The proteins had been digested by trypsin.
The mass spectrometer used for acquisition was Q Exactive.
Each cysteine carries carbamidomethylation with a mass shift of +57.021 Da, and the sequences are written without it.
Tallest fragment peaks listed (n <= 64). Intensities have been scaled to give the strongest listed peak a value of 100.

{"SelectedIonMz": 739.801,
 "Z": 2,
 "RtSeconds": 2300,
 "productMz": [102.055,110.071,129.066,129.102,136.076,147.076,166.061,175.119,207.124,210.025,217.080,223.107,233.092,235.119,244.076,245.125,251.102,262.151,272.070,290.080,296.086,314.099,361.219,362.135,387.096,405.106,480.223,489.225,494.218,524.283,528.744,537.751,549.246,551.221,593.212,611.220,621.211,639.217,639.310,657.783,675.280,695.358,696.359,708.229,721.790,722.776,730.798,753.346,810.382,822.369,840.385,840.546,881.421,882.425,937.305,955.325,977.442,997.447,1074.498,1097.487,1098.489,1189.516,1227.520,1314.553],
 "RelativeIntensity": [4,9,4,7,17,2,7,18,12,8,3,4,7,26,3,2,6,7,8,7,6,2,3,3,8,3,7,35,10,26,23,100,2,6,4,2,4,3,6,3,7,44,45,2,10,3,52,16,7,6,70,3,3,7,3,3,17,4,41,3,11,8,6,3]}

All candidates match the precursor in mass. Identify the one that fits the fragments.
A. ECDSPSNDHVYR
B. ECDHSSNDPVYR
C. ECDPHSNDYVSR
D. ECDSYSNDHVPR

The answer is C, ECDPHSNDYVSR. Ion types: b and y; matched: 7 for A, 7 for B, 17 for C and 7 for D.

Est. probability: 0.99
Marked peaks: {"102.055": "a1", "110.071": "H immonium", "136.076": "Y immonium", "175.119": "y1", "207.124": "int(PH-CO)", "235.119": "int(PH)", "245.125": "y2-NH3", "262.151": "y2", "272.070": "b2-H2O", "290.080": "b2", "361.219": "y3", "387.096": "b3-H2O", "405.106": "b3", "480.223": "y8-H2O 2+", "489.225": "y8 2+", "524.283": "y4", "528.744": "y9-H2O 2+", "537.751": "y9 2+", "551.221": "int(PHSND)", "611.220": "a5", "621.211": "b5-H2O", "639.217": "b5", "639.310": "y5", "675.280": "y11 2+", "730.798": "p-H2O 2+", "753.346": "y6", "822.369": "y7-H2O", "840.385": "y7", "937.305": "b8-H2O", "955.325": "b8", "977.442": "y8", "1074.498": "y9", "1189.516": "y10"}